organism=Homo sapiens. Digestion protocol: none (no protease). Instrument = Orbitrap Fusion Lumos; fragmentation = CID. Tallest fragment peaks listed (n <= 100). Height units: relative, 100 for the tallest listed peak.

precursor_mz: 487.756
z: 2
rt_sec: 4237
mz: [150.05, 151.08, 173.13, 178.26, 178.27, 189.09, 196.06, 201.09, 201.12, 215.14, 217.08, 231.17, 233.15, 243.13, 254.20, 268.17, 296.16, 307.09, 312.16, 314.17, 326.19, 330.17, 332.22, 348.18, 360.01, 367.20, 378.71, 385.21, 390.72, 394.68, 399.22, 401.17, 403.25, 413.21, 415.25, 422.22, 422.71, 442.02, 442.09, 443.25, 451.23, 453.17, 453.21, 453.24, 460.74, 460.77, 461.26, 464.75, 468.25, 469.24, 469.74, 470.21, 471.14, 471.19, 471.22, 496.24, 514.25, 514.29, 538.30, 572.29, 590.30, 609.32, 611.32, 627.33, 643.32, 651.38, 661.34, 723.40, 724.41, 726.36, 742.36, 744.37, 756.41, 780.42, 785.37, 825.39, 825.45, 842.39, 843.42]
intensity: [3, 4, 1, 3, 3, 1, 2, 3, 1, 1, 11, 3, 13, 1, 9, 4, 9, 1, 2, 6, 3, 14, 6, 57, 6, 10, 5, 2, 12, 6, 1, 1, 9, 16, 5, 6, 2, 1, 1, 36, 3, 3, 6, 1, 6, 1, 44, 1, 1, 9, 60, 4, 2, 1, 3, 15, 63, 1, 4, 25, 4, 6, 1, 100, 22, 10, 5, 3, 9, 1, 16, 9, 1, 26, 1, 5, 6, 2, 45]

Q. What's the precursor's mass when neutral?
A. Computed: 973.497 Da. Method: (m/z − 1.00728) × 2.

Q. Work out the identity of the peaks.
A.
233.15	y_2 +TL
348.18	y_3 +D
461.26	y_4 +L
590.30	y_5 +E
661.34	y_6 +A
201.09	b_2 +EA
314.17	b_3 +I
385.21	b_4 +A
514.25	b_5 +E
627.33	b_6 +L
742.36	b_7 +D
215.14	y_2-H2O
330.17	y_3-H2O
443.25	y_4-H2O
572.29	y_5-H2O
643.32	y_6-H2O
756.41	y_7-H2O
296.16	b_3-H2O
367.20	b_4-H2O
496.24	b_5-H2O
609.32	b_6-H2O
825.39	b_8-H2O
189.09	int. DT-CO
217.08	int. DT
243.13	int. EL

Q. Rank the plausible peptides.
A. EAIAELDTL
Chance of being right: 0.99

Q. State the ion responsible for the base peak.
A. That's b_6 at m/z 627.33, in other words the first 6 residues (EAIAEL), charge 1+.

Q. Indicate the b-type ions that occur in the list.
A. b2, b3, b4, b5, b6 and b7.

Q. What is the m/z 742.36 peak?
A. m/z: 742.36 | Ion: b_7 | Description: the first 7 residues (EAIAELD), charge 1+